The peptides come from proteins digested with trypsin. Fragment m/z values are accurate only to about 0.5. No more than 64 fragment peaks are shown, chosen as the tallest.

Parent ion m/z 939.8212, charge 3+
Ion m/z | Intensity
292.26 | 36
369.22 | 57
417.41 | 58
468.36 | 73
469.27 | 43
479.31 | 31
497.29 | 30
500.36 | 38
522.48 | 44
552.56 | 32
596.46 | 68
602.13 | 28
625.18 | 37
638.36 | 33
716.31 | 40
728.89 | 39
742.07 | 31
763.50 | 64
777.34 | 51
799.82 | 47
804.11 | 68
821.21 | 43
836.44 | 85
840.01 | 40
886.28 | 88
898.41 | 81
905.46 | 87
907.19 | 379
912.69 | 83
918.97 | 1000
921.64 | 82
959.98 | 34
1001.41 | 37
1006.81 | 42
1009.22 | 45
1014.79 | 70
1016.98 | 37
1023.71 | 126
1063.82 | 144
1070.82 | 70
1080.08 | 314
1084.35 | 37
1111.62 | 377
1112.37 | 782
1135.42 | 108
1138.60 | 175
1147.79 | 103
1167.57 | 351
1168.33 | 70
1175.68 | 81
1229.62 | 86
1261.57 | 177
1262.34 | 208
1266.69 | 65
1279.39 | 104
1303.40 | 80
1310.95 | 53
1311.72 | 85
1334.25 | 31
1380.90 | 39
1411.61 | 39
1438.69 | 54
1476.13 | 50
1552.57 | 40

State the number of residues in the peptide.
Its length is 24 residues.

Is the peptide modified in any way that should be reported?
Yes: oxidation on M17.

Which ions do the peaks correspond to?
522.48: y4+
763.50: y6+
1023.71: y8+
1138.60: y9+
1266.69: y10+
836.44: y13++
1014.79: y16++
1111.62: y18++
1175.68: y19++
1261.57: y21++
907.19: y23+++
468.36: b5+
596.46: b6+
905.46: b9+
1147.79: b11+
1438.69: b13+
898.41: b16++

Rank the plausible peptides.
VPVGDQPPDIEYQIKDM[+15.9949]ILQFISR (confident)

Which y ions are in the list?
y4, y6, y8, y9, y10, y13, y16, y18, y19, y21 and y23.

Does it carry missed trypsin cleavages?
Uncut after K15; total 1.